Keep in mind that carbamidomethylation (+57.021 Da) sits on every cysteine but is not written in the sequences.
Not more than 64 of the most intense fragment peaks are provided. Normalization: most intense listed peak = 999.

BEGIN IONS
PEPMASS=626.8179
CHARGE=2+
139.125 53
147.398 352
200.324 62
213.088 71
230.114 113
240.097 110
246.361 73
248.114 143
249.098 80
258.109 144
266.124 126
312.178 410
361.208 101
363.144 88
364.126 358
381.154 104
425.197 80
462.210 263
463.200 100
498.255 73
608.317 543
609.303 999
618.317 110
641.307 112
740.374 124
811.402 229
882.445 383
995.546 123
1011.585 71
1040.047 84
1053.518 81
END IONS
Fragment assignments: y2 +HR at 312.178; y5 +DVD at 641.307; y6 +V at 740.374; y7 +A at 811.402; y8 +A at 882.445; y9 +I at 995.546; b2 +QE at 258.109; b2-H2O at 240.097; b4-NH3 at 425.197; a2 at 230.114
Peptide call: QEIAAVDVDHR
Assignment confidence: firm
Modifications: none | Monoisotopic mass: 1251.6208 Da | Matched intensity: 32% | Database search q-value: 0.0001 | Observed mass: 1251.621 Da

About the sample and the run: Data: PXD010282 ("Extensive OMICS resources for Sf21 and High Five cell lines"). Species in the dataset: Spodoptera frugiperda and Trichoplusia ni. Conditions of this sample: strain: High Five; material: cells; extract: tryptic peptides, high pH reversed-phase prefractionated; method: MaxQuant Andromeda peak list, HCD FTMS. The digestion used trypsin. Where isotope peaks gave a fragment's charge, it was converted to its singly charged m/z.